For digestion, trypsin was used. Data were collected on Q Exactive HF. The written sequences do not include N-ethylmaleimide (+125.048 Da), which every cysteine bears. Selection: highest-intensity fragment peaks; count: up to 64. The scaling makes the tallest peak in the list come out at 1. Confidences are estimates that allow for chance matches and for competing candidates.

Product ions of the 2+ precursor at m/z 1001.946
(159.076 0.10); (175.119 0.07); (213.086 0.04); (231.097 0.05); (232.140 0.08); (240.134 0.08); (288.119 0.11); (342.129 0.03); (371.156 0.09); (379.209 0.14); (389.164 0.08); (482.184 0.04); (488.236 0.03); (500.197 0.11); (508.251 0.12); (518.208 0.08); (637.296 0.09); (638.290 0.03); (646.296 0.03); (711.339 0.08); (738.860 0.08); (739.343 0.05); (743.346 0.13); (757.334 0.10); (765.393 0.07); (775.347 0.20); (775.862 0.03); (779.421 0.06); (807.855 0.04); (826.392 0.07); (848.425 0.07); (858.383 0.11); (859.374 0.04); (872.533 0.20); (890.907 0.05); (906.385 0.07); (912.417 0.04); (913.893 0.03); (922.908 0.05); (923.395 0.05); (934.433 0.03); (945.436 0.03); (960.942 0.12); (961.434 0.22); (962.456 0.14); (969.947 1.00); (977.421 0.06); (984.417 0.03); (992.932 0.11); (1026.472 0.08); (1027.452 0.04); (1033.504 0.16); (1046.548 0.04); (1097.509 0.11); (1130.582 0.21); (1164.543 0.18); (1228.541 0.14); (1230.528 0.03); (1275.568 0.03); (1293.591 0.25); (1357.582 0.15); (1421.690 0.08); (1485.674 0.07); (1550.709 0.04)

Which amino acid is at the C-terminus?
Arginine, R.

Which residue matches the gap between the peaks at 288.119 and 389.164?
Observed 101.045, residue mass 101.048, matched to threonine (T).

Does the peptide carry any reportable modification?
Yes. Modification(s): oxidation on M11.

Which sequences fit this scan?
1) SAETEKEMANM[Oxidation]KEEFGR (confidence 0.99)

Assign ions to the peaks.
175.119 -> y1+; 232.140 -> y2+; 379.209 -> y3+; 508.251 -> y4+; 637.296 -> y5+; 765.393 -> y6+; 912.417 -> y7+; 1026.472 -> y8+; 1097.509 -> y9+; 1228.541 -> y10+; 1357.582 -> y11+; 1485.674 -> y12+; 743.346 -> y12++; 807.855 -> y13++; 858.383 -> y14++; 922.908 -> y15++; 159.076 -> b2+; 288.119 -> b3+; 389.164 -> b4+; 518.208 -> b5+; 646.296 -> b6+; 775.347 -> b7+; 906.385 -> b8+; 977.421 -> b9+; 848.425 -> y7-CH4SO+; 1033.504 -> y9-CH4SO+; 1164.543 -> y10-CH4SO+; 1293.591 -> y11-CH4SO+; 1421.690 -> y12-CH4SO+; 711.339 -> y12-CH4SO++; 775.862 -> y13-CH4SO++; 826.392 -> y14-CH4SO++; 890.907 -> y15-CH4SO++; 913.893 -> y15-H2O++; 371.156 -> b4-H2O+; 500.197 -> b5-H2O+; 757.334 -> b7-H2O+; 969.947 -> prec-CH4SO++; 992.932 -> prec-H2O++; 213.086 -> int ET-H2O; 231.097 -> int ET; 488.236 -> int ETEK

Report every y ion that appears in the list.
y1, y2, y3, y4, y5, y6, y7, y8, y9, y10, y11, y12, y13, y14 and y15.

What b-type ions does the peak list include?
b2, b3, b4, b5, b6, b7, b8 and b9.

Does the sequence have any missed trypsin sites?
2, located after K6 and K12.

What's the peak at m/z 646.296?
m/z 646.296 is labelled b6+, which refers to the first 6 residues (SAETEK), charge 1+.